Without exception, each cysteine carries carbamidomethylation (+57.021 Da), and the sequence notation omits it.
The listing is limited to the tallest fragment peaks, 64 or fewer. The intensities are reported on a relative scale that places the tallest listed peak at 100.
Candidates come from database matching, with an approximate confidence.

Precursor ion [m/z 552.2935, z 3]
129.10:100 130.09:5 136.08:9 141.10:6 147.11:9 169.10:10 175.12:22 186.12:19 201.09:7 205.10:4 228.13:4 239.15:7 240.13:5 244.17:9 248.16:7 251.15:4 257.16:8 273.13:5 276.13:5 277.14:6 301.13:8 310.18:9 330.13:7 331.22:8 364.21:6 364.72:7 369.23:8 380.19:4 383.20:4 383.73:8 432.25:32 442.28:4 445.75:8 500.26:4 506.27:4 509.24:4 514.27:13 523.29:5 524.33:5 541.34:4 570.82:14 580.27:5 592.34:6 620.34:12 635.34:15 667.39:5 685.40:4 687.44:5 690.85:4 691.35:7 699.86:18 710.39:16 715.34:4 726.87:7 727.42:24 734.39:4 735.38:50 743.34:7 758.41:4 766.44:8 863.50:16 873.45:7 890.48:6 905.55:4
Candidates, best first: {"GKAEELHYPLGERR": "almost certain"}
PTMs: none | Molecular formula: C72H115N23O22 | Error: -0.0 ppm | Protein match: Reticulocalbin-2 (RCN2, Q14257)
Interpreted peaks: imm. Y at 136.08; b2-NH3 at 169.10; y1 at 175.12; b2 at 186.12; AE internal at 201.09; b3-H2O at 239.15; b3-NH3 at 240.13; LH internal at 251.15; b3 at 257.16; HY-CO internal at 273.13; HY internal at 301.13; AEE internal at 330.13; y2 at 331.22; y6++ at 364.21; ELH internal at 380.19; b7++ at 383.20; y7++ at 445.75; y4-NH3 at 500.26; EELH internal at 509.24; y8++ at 514.27; y9++ at 570.82; y10++ at 635.34; y11-H2O++ at 690.85; y11++ at 699.86; y6-NH3 at 710.39; y12-NH3++ at 726.87; y6 at 727.42; y12++ at 735.38; y7-NH3 at 873.45; y7 at 890.48

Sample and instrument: Organism: Homo sapiens. The sample: clinical group: histologically normal; time: fetal; material: ovary; extract: basic reversed-phase peptide fractionation; method: basic reversed-phase fractionation, LTQ Orbitrap Elite; fraction: 13. These are HCD spectra.